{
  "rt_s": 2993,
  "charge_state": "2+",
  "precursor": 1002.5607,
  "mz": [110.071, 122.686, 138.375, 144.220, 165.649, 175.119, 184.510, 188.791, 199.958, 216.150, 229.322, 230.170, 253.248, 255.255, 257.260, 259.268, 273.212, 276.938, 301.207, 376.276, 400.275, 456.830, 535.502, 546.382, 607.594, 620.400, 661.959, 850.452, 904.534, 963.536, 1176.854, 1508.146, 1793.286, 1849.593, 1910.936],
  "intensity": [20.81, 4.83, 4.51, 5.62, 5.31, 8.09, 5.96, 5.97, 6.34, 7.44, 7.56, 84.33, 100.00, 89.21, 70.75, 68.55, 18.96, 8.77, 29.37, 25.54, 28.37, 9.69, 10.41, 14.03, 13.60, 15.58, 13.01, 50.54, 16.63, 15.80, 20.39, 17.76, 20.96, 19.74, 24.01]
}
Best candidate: [TMT6plex]-AVTFSDLHTEQGIK[TMT6plex] [firm, 99%]
Mods: a TMT 6/10/11-plex tag on the N-terminus and a TMT 6/10/11-plex tag on K14
Elemental formula: C84[13C]8H148N20[15N]2O27
Monoisotopic mass: 2003.1093 Da
Mass error: -1.2 ppm
Explained intensity: 35%
Bond coverage: 7 of 13
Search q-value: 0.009
Source protein: Translation elongation factor EF1B beta/delta subunit guanine nucleotide exchange domain-containing protein (KIW84_020638, A0A9D4Y628)
Location: 2-15
Precursor neutral mass: 2003.107 Da
Fragment annotation:
  376.28 y1
  546.38 y3
  904.53 y6
  301.21 b1
  400.28 b2
  850.45 b6
  963.54 b7
  273.21 a1
  110.07 imm(H)
  230.17 tag ion

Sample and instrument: Organism of origin: Lathyrus oleraceus subsp. oleraceus. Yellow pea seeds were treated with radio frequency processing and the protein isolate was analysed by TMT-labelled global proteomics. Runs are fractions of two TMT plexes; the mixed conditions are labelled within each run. Experimental condition: material: seed protein isolate. The protein sample was treated with trypsin for digestion. Source instrument: Q Exactive.